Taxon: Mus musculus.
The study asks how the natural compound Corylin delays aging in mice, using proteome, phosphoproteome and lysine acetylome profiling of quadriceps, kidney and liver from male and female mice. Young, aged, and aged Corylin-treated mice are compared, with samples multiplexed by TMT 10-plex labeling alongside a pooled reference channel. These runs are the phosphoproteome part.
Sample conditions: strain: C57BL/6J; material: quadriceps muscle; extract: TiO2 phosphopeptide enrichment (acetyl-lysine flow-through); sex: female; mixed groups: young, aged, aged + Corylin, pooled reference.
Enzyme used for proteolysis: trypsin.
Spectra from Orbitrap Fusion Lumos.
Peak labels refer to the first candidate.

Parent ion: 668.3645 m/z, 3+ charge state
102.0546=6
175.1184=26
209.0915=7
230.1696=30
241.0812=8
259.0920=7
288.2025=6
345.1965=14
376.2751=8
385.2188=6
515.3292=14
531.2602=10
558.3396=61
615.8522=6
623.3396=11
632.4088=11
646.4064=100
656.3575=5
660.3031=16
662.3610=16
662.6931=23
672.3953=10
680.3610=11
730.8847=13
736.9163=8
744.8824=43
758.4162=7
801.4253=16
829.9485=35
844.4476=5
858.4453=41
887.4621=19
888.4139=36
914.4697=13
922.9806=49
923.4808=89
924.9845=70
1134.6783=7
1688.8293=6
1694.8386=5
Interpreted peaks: y1 +R = 175.1184; y2 +I = 288.2025; y4 +IN = 515.3292; y6 +NQ(deam) = 758.4162; y7++ +K(tmt) = 558.3396; y8++ +D = 615.8522; y9++ +I = 672.3953; y10++ +E = 736.9163; y12++ +GE = 829.9485; b1 +(tmt)-D = 345.1965; b3 +GE = 531.2602; b4 +E = 660.3031; b6 +ID = 888.4139; b7++ +K(tmt) = 623.3396; b8++ +N = 680.3610; b9++ +Q(deam) = 744.8824; b10++ +I = 801.4253; b11++ +N = 858.4453; y3-NH3 = 385.2188; precursor-H2O+++ = 662.3610; precursor-NH3+++ = 662.6931; int(EE-H2O) = 241.0812; int(EE) = 259.0920; immonium E = 102.0546; intact tag = 230.1696
Putative peptide: (tmt)-DGEEIDK(tmt)NQ(deam)INIR - 0.98
PTMs: a TMT 6/10/11-plex tag on the N-terminus, a TMT 6/10/11-plex tag on K7 and deamidation on Q9; Elemental formula: C79[13C]8H145N21[15N]2O30; Calculated monoisotopic mass: 2002.0737 Da; Bonds covered: 11 of 12; Protein: Myosin-binding protein C, slow-type (Mybpc1, A0A571BEN1); Location: 845-857; Protein's organism: Mus musculus; Observed mass: 2002.072 Da; Order not shown by the fragments: G2-E3